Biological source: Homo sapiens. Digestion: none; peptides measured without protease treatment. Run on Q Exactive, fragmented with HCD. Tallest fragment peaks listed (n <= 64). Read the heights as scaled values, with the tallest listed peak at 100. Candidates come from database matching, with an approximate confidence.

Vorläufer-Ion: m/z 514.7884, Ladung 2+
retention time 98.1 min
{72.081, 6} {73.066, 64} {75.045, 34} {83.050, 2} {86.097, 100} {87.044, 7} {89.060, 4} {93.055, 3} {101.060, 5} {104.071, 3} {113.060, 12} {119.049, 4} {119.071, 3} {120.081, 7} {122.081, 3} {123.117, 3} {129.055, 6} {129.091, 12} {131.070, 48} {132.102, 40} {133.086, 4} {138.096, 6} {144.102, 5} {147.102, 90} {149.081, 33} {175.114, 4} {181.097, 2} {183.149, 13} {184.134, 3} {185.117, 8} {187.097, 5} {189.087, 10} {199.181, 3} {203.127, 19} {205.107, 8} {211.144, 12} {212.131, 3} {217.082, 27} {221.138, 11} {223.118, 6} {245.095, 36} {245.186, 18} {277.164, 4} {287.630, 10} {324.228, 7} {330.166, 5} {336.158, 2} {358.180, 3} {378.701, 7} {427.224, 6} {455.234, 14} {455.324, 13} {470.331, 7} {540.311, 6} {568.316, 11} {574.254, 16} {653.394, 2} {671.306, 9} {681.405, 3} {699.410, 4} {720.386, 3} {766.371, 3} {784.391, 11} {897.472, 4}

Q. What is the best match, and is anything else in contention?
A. SELPM[Oxidation]PLLI (very high, 99%)

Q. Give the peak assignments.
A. Imm-L/I at 86.097, y1 at 132.102, a2 at 189.087, b2 at 217.082, y2 at 245.186, int(PLL) at 324.228, b3 at 330.166, int(LPM[Oxidation]) at 358.180, int(LPM[Oxidation]P) at 455.234, y4 at 455.324, int(PM[Oxidation]PLL) at 568.316, b5 at 574.254, b6 at 671.306, y6 at 699.410, b7 at 784.391, b8 at 897.472

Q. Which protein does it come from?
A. UDP-N-acetylglucosamine--dolichyl-phosphate N-acetylglucosaminephosphotransferase (DPAGT1, Q9H3H5), residues 5 to 13.

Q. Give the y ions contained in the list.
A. y1, y2, y4 and y6.

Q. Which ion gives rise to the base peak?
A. The signal at m/z 86.097 is annotated Imm-L/I: the immonium ion of leucine or isoleucine.

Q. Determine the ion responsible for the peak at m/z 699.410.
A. The peak at m/z 699.410 is assigned to y6, which represents the last 6 residues (PMPLLI), charge 1+.